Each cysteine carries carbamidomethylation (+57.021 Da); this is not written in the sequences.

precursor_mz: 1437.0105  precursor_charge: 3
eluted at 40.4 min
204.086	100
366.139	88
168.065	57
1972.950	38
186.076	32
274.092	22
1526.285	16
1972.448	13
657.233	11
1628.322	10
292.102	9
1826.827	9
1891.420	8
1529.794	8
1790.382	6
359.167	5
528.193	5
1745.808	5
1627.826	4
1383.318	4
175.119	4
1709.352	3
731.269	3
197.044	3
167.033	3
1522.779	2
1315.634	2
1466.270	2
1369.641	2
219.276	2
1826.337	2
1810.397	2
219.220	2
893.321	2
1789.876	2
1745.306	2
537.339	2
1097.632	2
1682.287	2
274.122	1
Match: unassigned

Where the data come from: The proteins underwent trypsin digestion. Fragment ions were generated by HCD.